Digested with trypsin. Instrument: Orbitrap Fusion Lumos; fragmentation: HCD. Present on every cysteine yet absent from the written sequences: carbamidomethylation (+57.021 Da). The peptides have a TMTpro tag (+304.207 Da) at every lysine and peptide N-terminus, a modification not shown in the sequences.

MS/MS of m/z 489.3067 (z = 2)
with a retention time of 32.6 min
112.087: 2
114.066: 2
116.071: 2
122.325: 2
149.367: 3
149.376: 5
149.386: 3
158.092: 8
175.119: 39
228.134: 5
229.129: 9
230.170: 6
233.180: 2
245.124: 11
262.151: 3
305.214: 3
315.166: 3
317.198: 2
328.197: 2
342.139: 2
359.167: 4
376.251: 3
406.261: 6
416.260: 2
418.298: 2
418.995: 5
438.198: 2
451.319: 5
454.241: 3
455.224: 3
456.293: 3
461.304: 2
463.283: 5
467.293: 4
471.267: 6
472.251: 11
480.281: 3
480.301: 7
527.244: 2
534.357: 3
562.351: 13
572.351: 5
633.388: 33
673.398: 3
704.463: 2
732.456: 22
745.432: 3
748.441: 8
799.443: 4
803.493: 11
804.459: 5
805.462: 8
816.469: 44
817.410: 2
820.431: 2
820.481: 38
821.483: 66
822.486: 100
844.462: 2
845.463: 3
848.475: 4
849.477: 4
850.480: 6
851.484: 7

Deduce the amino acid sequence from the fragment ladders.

At charge 2+, a precursor m/z of 489.3067 gives a neutral mass of 976.599 Da.

With water plus a proton (19.018) as the starting point, the y ladder from the C-terminus reads:
y1 175.119: +156.101 = R
y(n) 416.260: +241.141 = tentatively L/I + Q, order unknown
y(n) 572.351: +156.091 = tentatively R, or G + V, order unknown
Gap from the last y ion to MH+: 405.26 = T with the terminal +304.21

With a proton (1.007) as the starting point, the b ladder from the N-terminus reads:
b1 406.261: +405.254 = T with the terminal +304.21
b2 463.283: +57.022 = G
b3 562.351: +99.068 = V
b4 633.388: +71.037 = A
b5 732.456: +99.068 = V
b6 803.493: +71.037 = A
From the final b ion to the whole peptide (MH+ minus water): 156.10 = R

Match = TGVAVAR, mass (calc.) = 976.599 Da.

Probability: 98%
Assignments: 175.12 [y1], 633.39 [b4], 732.46 [b5], 562.35 [b3], 803.49 [b6], 229.13 [y2-NH3], 158.09 [y1-NH3], 480.30 [p-H2O(2+)], 406.26 [b1], 228.13 [int(GVA)], 463.28 [b2], 572.35 [y6], 305.21 [cleaved tag], 534.36 [a3], 112.09 [imm R-NH3], 328.20 [y3-NH3], 416.26 [y4], 704.46 [a5]